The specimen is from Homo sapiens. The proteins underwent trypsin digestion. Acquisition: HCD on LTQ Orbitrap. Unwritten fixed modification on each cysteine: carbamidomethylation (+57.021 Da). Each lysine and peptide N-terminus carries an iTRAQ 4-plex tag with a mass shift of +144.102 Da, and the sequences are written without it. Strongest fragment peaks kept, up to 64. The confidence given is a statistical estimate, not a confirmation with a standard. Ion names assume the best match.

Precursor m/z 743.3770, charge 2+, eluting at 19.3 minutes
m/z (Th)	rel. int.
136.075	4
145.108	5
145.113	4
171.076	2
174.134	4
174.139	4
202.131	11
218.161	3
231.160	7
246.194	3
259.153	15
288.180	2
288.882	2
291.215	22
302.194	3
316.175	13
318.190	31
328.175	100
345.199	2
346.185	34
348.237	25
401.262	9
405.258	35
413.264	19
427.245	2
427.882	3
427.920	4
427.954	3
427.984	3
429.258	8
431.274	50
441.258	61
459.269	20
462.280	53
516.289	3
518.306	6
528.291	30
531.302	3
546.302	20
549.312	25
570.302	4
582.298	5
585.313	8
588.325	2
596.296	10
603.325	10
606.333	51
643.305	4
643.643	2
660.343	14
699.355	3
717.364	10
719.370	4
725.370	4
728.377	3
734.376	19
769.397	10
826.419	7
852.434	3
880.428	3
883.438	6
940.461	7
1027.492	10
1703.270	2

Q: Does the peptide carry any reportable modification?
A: No modification to report.

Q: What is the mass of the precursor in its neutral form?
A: Applying (m/z − 1.00728) × 2 yields 1484.739 Da.

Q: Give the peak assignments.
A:
136.075: immonium Y
145.108: cleaved tag
174.134: a1
202.131: b1
231.160: a2
259.153: b2
291.215: y1
318.190: a3
328.175: b3-H2O
346.185: b3
348.237: y2
405.258: y3
431.274: a4
441.258: b4-H2O
459.269: b4
462.280: y4
518.306: a5
528.291: b5-H2O
531.302: y5-H2O
546.302: b5
549.312: y5
585.313: b6-H2O
588.325: y6-H2O
603.325: b6
606.333: y6
660.343: b7
699.355: b8-H2O
717.364: b8
734.376: p-H2O++
769.397: y7
826.419: y8
852.434: a9
880.428: b9
883.438: y9
940.461: y10
1027.492: y11

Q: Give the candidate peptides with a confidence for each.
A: GGSISGGGYGSGGGK 0.99

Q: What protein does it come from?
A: Keratin, type II cytoskeletal 2 epidermal (KRT2, P35908), residues 581 to 595.

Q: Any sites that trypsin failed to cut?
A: Count: 0.

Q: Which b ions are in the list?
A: b1, b2, b3, b4, b5, b6, b7, b8 and b9.

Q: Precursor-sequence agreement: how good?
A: m/z calculated: 743.3804. Resulting error: -4.6 ppm.